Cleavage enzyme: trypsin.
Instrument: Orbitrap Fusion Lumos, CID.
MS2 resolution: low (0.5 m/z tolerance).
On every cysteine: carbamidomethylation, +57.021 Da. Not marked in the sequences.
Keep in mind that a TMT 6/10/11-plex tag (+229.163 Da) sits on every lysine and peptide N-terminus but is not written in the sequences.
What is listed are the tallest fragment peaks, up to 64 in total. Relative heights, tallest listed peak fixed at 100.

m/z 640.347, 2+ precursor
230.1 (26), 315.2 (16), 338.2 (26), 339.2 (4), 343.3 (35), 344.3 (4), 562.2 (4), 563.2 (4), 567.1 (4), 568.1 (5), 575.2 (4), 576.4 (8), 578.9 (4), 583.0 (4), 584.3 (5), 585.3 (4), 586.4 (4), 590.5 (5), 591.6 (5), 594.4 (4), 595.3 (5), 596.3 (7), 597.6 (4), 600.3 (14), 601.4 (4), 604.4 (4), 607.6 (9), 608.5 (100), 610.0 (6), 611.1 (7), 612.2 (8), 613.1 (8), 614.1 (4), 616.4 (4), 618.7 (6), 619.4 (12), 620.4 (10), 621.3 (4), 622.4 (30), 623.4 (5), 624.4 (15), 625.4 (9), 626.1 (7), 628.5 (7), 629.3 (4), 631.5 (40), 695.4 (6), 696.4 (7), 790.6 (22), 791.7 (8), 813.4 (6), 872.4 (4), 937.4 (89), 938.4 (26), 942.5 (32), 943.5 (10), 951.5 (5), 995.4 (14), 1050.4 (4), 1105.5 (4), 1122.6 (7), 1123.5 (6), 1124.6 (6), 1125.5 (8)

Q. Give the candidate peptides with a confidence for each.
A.
1. LPGASSAEYR: 0.90

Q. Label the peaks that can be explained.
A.
y9 937.4
prec-H2O(2+) 631.5
b1 343.3
b8 942.5
y2 338.2
y9 13C 938.4
a1 315.2
b8 13C 943.5
y6-NH3 695.4
b7 813.4
b9 1105.5

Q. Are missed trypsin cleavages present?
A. There are none.

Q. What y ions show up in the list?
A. y2 and y9.

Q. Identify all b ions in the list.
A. b1, b7, b8 and b9.